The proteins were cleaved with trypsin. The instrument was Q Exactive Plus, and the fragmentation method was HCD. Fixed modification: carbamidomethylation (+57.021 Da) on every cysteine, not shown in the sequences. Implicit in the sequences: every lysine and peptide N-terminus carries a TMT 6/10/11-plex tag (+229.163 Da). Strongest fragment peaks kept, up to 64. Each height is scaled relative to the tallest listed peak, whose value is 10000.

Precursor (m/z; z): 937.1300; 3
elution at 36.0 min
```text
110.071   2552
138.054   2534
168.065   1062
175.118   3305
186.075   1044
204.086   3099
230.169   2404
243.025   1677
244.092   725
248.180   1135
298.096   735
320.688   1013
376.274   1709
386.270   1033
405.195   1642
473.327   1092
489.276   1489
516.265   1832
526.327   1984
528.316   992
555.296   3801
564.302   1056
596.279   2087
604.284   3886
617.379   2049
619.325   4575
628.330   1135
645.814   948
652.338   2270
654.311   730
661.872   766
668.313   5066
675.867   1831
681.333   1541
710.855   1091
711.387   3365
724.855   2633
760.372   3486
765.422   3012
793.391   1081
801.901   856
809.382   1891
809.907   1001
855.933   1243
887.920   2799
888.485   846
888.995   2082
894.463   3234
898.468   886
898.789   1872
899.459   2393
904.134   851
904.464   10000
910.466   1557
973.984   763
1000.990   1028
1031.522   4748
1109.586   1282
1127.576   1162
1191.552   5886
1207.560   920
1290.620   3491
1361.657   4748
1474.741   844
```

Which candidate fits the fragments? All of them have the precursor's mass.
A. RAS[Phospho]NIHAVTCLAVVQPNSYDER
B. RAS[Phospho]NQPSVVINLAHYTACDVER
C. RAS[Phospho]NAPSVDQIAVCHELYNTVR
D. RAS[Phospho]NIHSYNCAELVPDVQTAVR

C, namely RAS[Phospho]NAPSVDQIAVCHELYNTVR. Matched b and y ion counts: 2 for A, 2 for B, 25 for C and 2 for D.

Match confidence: 0.99
Peaks accounted for: 904.464 p-H3PO4^3 | 1191.552 y9 | 668.313 b10^2 | 1031.522 y8 | 1361.657 y11 | 619.325 b10-H3PO4^2 | 604.284 b9^2 | 555.296 b9-H3PO4^2 | 1290.620 y10 | 760.372 b12^2 | 711.387 b12-H3PO4^2 | 175.118 y1 | 894.463 y7 | 765.422 y6 | 724.855 b11^2 | 110.071 imm. H | 230.169 tag ion | 652.338 y5 | 596.279 y9^2 | 526.327 b3-H3PO4 | 809.382 b5 | 516.265 y8^2 | 675.867 b11-H3PO4^2 | 405.195 b5^2 | 681.333 y11^2 | 489.276 y4 | 1109.586 b9-H3PO4 | 793.391 y13-NH3^2 | 386.270 b1 | 1000.990 y17^2 | 320.688 b4-H3PO4^2 | 809.907 b13^2 | 645.814 y10^2 | 1207.560 b9 | 801.901 y13^2 | 1474.741 y12 | 973.984 b16-H3PO4^2 | 298.096 internal CH | 244.092 internal DQ